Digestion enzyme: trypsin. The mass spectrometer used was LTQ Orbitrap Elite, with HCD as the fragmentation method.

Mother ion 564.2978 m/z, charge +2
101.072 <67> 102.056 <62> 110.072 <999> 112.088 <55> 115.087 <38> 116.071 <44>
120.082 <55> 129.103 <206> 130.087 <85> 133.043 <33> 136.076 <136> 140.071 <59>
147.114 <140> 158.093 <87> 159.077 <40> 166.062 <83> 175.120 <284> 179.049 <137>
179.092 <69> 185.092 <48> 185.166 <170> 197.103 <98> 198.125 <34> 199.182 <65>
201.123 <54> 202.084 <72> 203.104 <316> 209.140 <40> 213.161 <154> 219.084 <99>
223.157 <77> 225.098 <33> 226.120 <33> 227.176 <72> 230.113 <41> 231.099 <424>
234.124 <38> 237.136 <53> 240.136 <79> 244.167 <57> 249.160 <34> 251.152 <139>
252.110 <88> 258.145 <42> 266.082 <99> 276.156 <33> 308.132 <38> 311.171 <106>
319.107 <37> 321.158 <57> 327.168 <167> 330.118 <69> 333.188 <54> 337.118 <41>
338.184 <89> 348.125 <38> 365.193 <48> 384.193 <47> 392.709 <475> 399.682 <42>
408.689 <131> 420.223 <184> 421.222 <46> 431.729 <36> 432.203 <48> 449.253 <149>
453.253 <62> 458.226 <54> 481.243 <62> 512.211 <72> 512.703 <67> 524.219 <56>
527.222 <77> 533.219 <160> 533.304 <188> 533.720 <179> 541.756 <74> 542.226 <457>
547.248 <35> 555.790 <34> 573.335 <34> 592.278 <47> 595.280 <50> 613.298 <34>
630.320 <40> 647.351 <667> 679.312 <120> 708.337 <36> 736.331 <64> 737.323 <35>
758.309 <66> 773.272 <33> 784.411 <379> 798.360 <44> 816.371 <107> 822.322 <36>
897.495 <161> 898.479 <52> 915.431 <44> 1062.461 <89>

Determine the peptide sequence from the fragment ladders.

For the precursor at m/z 564.2978 in charge state 2+, the neutral mass is 1126.581 Da.

y series, read from the C-terminus, beginning at water plus a proton (19.018):
y1 175.120: +156.102 = R
y3 333.188: +158.068 = possibly A + S, or G + T
y4 420.223: +87.035 = S
y5 533.304: +113.081 = L/I
y6 647.351: +114.047 = N
y7 784.411: +137.060 = H
y8 897.495: +113.084 = L/I
Difference between MH+ and the last y ion: 230.09 = possibly E + T, or M + V

b series (read from the N-terminus; start 1.007, a proton):
b2 231.099: +230.092 = possibly E + T, or M + V
b4 481.243: +250.144 = possibly H + L/I

Combined: (230.092 Da)LHNLS(158.068 Da)R. These steps give only the mass of each gap. I and L are not distinguished.

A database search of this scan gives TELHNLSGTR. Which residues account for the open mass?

230.092 Da is TE, whose residues add up to 230.090.
158.068 Da is GT, whose residues add up to 158.069.
The whole peptide comes to 1126.573 Da, against 1126.581 measured.

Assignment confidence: secure, 99%
Peak assignments: {"175.120": "y1", "333.188": "y3", "420.223": "y4", "533.304": "y5", "647.351": "y6", "784.411": "y7", "392.709": "y7^2", "897.495": "y8", "449.253": "y8^2", "231.099": "b2", "481.243": "b4", "158.093": "y1-NH3", "630.320": "y6-NH3", "384.193": "y7-NH3^2", "203.104": "a2", "159.077": "internal GT", "201.123": "internal LS", "223.157": "internal LH-CO", "240.136": "internal LSG-H2O", "251.152": "internal LH", "252.110": "internal HN", "258.145": "internal LSG", "365.193": "internal LHN", "102.056": "immonium E", "110.072": "immonium H", "112.088": "immonium R-NH3"}